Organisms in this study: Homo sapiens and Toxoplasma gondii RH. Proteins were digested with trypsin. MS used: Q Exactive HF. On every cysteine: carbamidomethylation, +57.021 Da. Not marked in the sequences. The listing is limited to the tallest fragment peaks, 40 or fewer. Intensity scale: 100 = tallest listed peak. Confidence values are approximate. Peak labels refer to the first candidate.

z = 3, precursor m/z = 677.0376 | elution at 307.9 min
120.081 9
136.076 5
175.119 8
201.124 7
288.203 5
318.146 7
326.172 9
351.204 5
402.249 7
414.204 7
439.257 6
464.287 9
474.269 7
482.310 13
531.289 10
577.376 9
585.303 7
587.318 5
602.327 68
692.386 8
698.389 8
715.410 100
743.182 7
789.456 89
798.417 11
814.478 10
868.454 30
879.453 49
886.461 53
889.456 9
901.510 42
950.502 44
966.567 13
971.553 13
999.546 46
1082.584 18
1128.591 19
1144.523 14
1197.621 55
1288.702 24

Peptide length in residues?
Residue count: 18.

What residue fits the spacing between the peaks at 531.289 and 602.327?
The interval measures 71.038 and matches alanine (A), residue mass 71.037.

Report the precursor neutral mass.
Multiplying (m/z − 1.00728) by 3 gives a neutral mass of 2028.091 Da.

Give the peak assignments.
y6 at 715.41, y5 at 602.33, b11-18 at 1197.62, b8 at 886.46, b9 at 999.55, y8 at 901.51, b8-18 at 868.45, b10 at 1128.59, a9 at 971.55, y7 at 814.48, y4 at 531.29, b6 at 698.39, y1 at 175.12, y3 at 402.25, y5-17 at 585.30

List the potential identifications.
LADRLESTLESVLAEVQR
Certainty: 99%

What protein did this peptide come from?
Conserved oligomeric Golgi complex subunit 7 (BN1205_089780, A0A0F7UY66, Toxoplasma gondii), residues 86 to 103; the same sequence is also encoded elsewhere (other genes: 1).